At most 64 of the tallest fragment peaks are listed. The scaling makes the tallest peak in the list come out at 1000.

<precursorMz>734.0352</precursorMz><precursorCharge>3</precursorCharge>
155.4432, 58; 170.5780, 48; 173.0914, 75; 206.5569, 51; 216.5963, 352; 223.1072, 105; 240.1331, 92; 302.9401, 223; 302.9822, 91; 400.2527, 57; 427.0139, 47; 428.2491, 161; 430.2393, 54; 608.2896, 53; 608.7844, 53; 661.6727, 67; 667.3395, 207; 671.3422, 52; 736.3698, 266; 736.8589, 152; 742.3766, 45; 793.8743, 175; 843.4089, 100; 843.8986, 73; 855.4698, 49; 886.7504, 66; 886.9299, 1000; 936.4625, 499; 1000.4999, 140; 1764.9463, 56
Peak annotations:
  173.09 a2
  400.25 a4
  428.25 b4
  430.24 y4
  667.34 y20+++
  736.37 y15++
  793.87 y16++
  843.41 y17++
  886.93 y18++
  936.46 y19++
  1000.50 y20++
Rank 1: AEKVSVDAGRGGGESLQEASPR
ID confidence: highly likely, 90%
Modified residues: none; Molecular formula: C89H150N30O35; Precursor mass error: -1.9 ppm; Intensity explained: 61%; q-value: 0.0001; Order not shown by the fragments: A1-E2, A8-E18, A19-R22

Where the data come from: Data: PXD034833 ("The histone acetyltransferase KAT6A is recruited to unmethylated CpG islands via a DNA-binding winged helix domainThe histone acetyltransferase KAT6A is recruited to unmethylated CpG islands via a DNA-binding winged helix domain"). Sample source (organism): Homo sapiens. Recorded for this sample: strain: HEK293; material: cells; extract: FLAG immunoprecipitation. Proteolysis: trypsin. Instrument and fragmentation method: Q Exactive HF, HCD.